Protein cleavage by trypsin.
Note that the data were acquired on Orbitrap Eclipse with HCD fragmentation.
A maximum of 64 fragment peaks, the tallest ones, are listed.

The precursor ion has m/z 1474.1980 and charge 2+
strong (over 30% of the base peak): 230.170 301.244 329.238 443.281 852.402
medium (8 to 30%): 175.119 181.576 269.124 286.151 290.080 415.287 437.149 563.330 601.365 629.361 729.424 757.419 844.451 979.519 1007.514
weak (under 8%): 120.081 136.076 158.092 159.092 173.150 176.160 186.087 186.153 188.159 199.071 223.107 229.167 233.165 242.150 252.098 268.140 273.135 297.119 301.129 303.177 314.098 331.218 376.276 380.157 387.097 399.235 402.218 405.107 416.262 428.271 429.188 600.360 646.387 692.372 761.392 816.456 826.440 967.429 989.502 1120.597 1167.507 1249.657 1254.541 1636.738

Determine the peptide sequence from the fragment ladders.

In neutral form, the 2+ precursor at m/z 1474.1980 has a mass of 2946.381 Da.

Starting from water plus a proton (19.018), the y series reads from the C-terminus:
y1 175.119: +156.101 = R
y2 303.177: +128.058 = Q
y3 416.262: +113.085 = L/I
y4 563.330: +147.068 = F
y5 692.372: +129.042 = E
y6 852.402: +160.030 = C(+57.02)
y7 967.429: +115.027 = D
y9 1167.507: +200.078 = a gap, perhaps A + E
y10 1254.541: +87.034 = S
Difference between MH+ and the last y ion: 1692.85 = a gap (residues unknown)

b series, N-terminal end first, starting from the mass of a proton (1.007):
b1 329.238: +328.231 = V with the terminal +229.16
b2 443.281: +114.043 = N
b3 629.361: +186.080 = W
b4 757.419: +128.058 = Q
b5 844.451: +87.032 = S
b6 1007.514: +163.063 = Y
b7 1120.597: +113.083 = L/I

Joining the ladders at b 1120.597 and y 1254.541: 573.26 = a gap (residues unknown)

Putting the steps together: (+229.16)-VNWQSYL[573.26 Da]S[200.078 Da]DC(+57.02)EFLQR. This is not a full sequence. Any L could be I.

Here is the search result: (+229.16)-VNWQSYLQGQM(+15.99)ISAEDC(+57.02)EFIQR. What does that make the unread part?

573.26 Da is QGQM(+15.99)I, whose residues add up to 573.258.
200.078 Da is AE, whose residues add up to 200.080.
Its calculated mass is 2946.384 Da, and the precursor gives 2946.381.

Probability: 99%
Interpreted peaks: 175.119 [y1]; 303.177 [y2]; 416.262 [y3]; 563.330 [y4]; 692.372 [y5]; 852.402 [y6]; 967.429 [y7]; 1167.507 [y9]; 1254.541 [y10]; 329.238 [b1]; 443.281 [b2]; 629.361 [b3]; 757.419 [b4]; 844.451 [b5]; 1007.514 [b6]; 1120.597 [b7]; 158.092 [y1-NH3]; 286.151 [y2-NH3]; 399.235 [y3-NH3]; 826.440 [b5-H2O]; 989.502 [b6-H2O]; 301.244 [a1]; 415.287 [a2]; 601.365 [a3]; 729.424 [a4]; 816.456 [a5]; 979.519 [a6]; 186.087 [internal QG]; 242.150 [internal LQ]; 273.135 [internal NW-CO]; 290.080 [internal C(+57.02)E]; 301.129 [internal NW]; 387.097 [internal EDC(+57.02)-H2O]; 405.107 [internal EDC(+57.02)]; 429.188 [internal NWQ]; 437.149 [internal C(+57.02)EF]; 120.081 [immonium F]; 136.076 [immonium Y]; 159.092 [immonium W]; 230.170 [whole tag]